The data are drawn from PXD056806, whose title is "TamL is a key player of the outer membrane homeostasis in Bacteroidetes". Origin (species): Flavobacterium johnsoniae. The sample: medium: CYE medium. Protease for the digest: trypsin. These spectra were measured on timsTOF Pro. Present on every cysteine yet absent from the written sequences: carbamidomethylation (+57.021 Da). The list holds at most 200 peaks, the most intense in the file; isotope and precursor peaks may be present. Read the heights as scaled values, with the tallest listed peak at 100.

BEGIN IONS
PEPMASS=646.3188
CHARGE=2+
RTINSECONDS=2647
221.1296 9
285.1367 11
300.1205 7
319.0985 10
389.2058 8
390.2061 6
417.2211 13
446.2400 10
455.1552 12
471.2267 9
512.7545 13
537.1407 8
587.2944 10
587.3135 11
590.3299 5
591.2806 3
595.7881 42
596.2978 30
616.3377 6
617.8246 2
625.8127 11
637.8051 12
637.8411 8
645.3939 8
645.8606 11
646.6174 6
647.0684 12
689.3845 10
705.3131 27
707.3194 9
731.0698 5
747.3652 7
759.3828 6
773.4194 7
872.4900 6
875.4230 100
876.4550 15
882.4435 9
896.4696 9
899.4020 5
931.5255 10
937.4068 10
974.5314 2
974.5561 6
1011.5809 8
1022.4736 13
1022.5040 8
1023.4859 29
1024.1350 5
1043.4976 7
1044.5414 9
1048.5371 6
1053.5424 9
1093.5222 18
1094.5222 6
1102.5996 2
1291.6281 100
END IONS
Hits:
#1 TPAFGLDTDQAR 90%
PTMs: none
Elemental formula: C55H86N16O20
Calculated monoisotopic mass: 1290.6204 Da
Cleavages seen: 5 of 11
Measured neutral mass: 1290.623 Da
Residues the ladder does not order: G5-L6, D7-R12
Peak labels:
* 417.2211 = b4
* 471.2267 = y4-H2O
* 587.3135 = b6
* 595.7881 = y11^2
* 637.8051 = parent-NH3^2
* 705.3131 = y6
* 875.4230 = y8
* 1022.5040 = y9
* 1093.5222 = y10
* 1094.5222 = y10 M+1
* 1291.6281 = parent